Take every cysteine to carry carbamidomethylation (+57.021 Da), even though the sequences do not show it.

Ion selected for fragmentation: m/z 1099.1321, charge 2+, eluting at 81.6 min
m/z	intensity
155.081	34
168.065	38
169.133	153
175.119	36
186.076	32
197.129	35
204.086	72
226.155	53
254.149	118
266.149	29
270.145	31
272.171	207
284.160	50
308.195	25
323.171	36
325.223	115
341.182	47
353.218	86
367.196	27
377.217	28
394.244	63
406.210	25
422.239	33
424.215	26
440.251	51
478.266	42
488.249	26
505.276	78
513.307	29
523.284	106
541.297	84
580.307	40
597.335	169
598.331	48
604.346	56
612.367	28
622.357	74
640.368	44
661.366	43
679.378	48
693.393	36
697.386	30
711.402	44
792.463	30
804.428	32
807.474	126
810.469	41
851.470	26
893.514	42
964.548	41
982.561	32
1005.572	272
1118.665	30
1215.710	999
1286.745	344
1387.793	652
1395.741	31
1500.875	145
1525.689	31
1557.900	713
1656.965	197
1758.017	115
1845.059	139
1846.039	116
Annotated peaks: {"y1 +R": 175.12, "y2 +P": 272.17, "y5 +PVE": 597.34, "y7 +PL": 807.47, "y9 +PT": 1005.57, "y10 +L": 1118.67, "y11 +P": 1215.71, "y12 +A": 1286.75, "y13 +T": 1387.79, "y14 +I": 1500.88, "y15 +G": 1557.90, "y16 +V": 1656.97, "y17 +T": 1758.02, "y18 +S": 1845.06, "b3 +VGP": 254.15, "b4 +V": 353.22, "b5 +S": 440.25, "b6 +T": 541.30, "b7 +V": 640.37, "b8 +G": 697.39, "b9 +I": 810.47, "b11 +TA": 982.56, "y5-NH3": 580.31, "y6-NH3": 693.39, "b5-H2O": 422.24, "b6-H2O": 523.28, "b7-H2O": 622.36, "b8-H2O": 679.38, "b9-H2O": 792.46, "b10-H2O": 893.51, "b11-H2O": 964.55, "a3": 226.16, "a4": 325.22, "a7": 612.37, "GP internal": 155.08, "PV-CO internal": 169.13, "PV internal": 197.13, "PVS-H2O internal": 266.15, "TAP internal": 270.15, "PVS internal": 284.16, "PLP internal": 308.20, "GPVS internal": 341.18}
Top hit: VGPVSTVGITAPLPTPLPVEPR [0.99]
Molecular formula: C101H169N25O29
Bonds covered: 15 of 21
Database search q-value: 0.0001
Taxon: Homo sapiens
Order taken from the database: V1-P3, P14-T15, P16-L17, P18-E20

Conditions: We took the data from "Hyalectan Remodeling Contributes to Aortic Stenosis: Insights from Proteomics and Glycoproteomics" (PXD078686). The material is from Homo sapiens. Protein cleavage by trypsin. Instrument used: Q Exactive HF. Fragmentation used: HCD.